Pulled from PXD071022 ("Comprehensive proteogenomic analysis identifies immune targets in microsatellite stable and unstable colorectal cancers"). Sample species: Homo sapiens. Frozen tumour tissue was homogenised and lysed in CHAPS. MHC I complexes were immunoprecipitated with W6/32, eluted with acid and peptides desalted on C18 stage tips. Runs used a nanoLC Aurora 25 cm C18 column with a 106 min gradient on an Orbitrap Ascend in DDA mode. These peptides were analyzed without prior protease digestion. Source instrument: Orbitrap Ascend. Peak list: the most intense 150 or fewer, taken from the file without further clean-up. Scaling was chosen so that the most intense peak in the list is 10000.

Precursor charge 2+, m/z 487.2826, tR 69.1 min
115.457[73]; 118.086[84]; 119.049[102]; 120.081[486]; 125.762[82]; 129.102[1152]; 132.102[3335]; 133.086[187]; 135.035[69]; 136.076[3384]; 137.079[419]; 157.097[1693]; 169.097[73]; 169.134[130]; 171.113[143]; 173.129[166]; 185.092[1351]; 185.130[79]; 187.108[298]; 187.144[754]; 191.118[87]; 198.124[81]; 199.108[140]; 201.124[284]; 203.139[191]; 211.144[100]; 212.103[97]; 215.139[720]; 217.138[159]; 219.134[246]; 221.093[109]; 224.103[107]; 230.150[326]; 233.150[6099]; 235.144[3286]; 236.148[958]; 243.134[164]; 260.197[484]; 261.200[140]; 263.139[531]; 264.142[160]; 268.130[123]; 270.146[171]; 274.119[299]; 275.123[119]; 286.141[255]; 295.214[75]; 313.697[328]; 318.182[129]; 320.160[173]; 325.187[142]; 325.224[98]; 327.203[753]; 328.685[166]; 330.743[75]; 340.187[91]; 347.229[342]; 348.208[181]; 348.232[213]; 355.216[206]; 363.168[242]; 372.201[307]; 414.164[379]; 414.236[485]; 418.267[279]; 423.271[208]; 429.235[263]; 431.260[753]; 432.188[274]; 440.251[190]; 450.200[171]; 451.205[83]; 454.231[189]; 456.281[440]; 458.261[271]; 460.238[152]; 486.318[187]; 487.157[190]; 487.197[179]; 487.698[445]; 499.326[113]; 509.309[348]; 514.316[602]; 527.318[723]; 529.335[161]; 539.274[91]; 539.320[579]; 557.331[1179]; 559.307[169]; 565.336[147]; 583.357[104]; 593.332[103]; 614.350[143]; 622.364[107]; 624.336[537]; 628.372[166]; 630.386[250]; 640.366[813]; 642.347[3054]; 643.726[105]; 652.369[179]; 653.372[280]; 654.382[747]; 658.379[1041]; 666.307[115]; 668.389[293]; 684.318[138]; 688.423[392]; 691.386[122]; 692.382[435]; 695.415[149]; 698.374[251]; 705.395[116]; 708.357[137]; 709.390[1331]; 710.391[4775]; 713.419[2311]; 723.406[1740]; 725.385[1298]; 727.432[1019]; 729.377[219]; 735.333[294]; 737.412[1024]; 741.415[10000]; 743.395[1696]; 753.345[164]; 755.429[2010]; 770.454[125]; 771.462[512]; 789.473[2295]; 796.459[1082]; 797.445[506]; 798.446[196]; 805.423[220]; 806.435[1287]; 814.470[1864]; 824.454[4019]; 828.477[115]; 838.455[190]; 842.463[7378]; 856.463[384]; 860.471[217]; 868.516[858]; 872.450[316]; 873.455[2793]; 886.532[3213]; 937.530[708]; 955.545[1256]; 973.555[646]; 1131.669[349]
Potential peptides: {"SPTKLDVTL": "very strong"}
Mass error: +1.5 ppm; Bond coverage: 8 of 8; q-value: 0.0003; Protein match: Microtubule-associated protein 4 (MAP4, P27816); Species: Homo sapiens; Measured neutral mass: 972.551 Da
Peak assignments: 132.102 is y1, 233.150 is y2, 688.423 is y6, 789.473 is y7, 886.532 is y8, 185.092 is b2, 286.141 is b3, 414.236 is b4, 527.318 is b5, 642.347 is b6, 741.415 is b7, 842.463 is b8, 215.139 is y2-H2O, 429.235 is y4-H2O, 771.462 is y7-H2O, 868.516 is y8-H2O, 268.130 is b3-H2O, 199.108 is b4-NH3++, 509.309 is b5-H2O, 624.336 is b6-H2O, 723.406 is b7-H2O, 824.454 is b8-H2O, 157.097 is a2, 499.326 is a5, 614.350 is a6, 713.419 is a7, 814.470 is a8, 973.555 is p, 173.129 is int VT-CO, 201.124 is int VT, 230.150 is int TK, 327.203 is int PTK, 456.281 is int KLDV, 458.261 is int TKLD, 654.382 is int PTKLDV
Further peaks fit a co-eluting peptide: VYGSFASKL (2+), giving 260.197 is y2, 263.139 is b2, 320.160 is b3, 347.229 is y3, 418.267 is y4, 565.336 is y5, 652.369 is y6, 709.390 is y7, 872.450 is y8